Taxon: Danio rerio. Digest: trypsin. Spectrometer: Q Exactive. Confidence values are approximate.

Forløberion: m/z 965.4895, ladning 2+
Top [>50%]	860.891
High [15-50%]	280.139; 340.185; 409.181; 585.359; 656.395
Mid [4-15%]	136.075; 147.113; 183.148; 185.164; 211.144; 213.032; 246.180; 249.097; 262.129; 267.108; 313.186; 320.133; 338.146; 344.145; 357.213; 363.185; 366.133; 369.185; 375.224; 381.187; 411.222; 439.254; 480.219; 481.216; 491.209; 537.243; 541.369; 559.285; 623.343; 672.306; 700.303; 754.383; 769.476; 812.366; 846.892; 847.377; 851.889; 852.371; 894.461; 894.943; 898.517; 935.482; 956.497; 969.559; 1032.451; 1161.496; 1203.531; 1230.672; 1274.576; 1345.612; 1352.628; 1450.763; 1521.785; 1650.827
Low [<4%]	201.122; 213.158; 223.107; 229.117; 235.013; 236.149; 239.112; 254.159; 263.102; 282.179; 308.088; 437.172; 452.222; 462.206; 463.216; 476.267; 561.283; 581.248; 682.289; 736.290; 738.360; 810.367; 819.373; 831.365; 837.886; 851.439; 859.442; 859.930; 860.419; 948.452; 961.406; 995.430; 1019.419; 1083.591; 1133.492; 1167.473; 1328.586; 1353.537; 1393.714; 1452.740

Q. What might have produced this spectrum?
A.
- AAHEAGYFNAEIAPIEVK (confidence 99%)

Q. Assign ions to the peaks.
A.
136.075  Y immonium
147.113  y1
183.148  int. PI-CO
201.122  int. EV-CO
211.144  int. PI
229.117  int. EV
239.112  int. HE-CO
246.180  y2
249.097  int. HE-H2O
262.129  b3-H2O
267.108  int. HE
280.139  b3
282.179  int. IAP
320.133  int. AHE-H2O
338.146  int. AHE
340.185  int. PIE
357.213  y3-H2O
375.224  y3
381.187  a4
409.181  b4
411.222  int. EIAP
439.254  int. PIEV
452.222  a5
462.206  b5-H2O
480.219  b5
481.216  b9²⁺
537.243  b6
581.248  b11²⁺
585.359  y5
656.395  y6
672.306  a7
682.289  b7-H2O
700.303  b7
769.476  y7
819.373  a8
847.377  b8
894.461  y16²⁺
898.517  y8
956.497  prec-H2O²⁺
961.406  b9
969.559  y9
1032.451  b10
1083.591  y10
1133.492  a11
1161.496  b11
1230.672  y11
1274.576  b12
1328.586  b13-NH3
1345.612  b13
1393.714  y12
1450.763  y13
1521.785  y14
1650.827  y15

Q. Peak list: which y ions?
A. y1, y2, y3, y5, y6, y7, y8, y9, y10, y11, y12, y13, y14, y15 and y16.

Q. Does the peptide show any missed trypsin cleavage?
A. No site was missed.

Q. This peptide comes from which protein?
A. 3-ketoacyl-CoA thiolase, mitochondrial (acaa2, Q7ZVG1), residues 192 to 209.

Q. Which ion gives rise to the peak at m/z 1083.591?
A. The annotation at m/z 1083.591 is y10, which stands for the last 10 residues (NAEIAPIEVK), charge 1+.